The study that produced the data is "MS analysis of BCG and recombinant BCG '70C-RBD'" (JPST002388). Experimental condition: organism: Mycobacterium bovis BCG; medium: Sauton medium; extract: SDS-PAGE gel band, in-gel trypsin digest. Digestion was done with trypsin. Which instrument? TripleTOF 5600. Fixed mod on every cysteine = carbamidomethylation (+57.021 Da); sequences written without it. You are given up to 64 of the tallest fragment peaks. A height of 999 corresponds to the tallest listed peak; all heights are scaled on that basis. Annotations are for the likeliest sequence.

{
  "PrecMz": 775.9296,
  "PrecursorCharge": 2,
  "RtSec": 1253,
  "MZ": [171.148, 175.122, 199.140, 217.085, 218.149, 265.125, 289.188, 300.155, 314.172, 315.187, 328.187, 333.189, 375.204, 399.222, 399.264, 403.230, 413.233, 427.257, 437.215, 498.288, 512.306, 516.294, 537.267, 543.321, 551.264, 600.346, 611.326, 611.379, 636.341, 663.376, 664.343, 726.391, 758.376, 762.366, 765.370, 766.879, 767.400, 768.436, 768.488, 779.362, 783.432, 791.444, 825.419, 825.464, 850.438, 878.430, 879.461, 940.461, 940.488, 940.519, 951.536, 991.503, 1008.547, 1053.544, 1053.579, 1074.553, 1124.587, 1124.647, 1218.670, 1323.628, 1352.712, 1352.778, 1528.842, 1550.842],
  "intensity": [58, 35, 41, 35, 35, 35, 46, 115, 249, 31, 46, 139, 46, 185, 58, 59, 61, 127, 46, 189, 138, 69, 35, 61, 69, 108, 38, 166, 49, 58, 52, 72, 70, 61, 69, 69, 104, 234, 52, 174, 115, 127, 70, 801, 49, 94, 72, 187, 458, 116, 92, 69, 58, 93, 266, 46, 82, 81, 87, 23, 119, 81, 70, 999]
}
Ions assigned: 171.15 a2, 175.12 y1, 199.14 b2, 300.16 internal DLA, 314.17 b3, 328.19 internal VDL, 333.19 y3, 399.22 internal VDLA, 399.26 a4, 413.23 y9^2+, 427.26 b4, 498.29 b5, 543.32 y5, 600.35 y6, 611.38 b6, 726.39 b7, 768.44 y8, 783.43 b8, 825.46 y9, 940.49 y10, 1008.55 b11, 1053.58 y11, 1124.59 y12, 1218.67 b13, 1352.71 y14
Peptide: VVDLAIDGPAGPIGTR
Posterior probability: 99%
Chemical formula: C68H115N19O22; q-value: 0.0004; Order not fixed by the main ion series: P9-A10, P12-I13, G14-T15